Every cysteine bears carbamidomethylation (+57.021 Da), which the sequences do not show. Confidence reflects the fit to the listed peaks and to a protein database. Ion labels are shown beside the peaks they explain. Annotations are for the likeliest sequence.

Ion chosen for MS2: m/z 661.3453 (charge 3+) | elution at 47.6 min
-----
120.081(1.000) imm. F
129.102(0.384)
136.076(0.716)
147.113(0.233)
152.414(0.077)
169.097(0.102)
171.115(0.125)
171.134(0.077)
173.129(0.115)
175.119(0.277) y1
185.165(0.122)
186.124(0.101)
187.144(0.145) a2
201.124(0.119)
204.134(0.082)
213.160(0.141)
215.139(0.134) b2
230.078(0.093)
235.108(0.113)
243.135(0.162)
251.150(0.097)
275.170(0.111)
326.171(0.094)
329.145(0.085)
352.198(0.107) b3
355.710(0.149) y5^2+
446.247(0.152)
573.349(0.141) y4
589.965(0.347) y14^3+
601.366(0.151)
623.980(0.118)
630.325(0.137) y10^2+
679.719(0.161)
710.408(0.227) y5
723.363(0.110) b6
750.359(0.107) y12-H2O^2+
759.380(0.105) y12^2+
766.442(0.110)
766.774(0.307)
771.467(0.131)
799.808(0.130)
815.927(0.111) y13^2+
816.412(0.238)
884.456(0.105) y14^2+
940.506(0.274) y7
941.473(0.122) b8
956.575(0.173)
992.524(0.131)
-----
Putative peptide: LTHLEEAFTSE[+14.0157]HWLVR - fairly high
Mods: methylation on E11
Mass error: +4.2 ppm
Share of listed intensity explained: 42%
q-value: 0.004
Neutral mass: 1981.014 Da

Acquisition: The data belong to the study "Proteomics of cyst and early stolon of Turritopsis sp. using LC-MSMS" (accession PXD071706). The sample: organism: Turritopsis sp; material: cyst; treatment: mechanical injury. Enzymatic digestion was performed using trypsin. MS instrument: LTQ Orbitrap | fragmentation: HCD.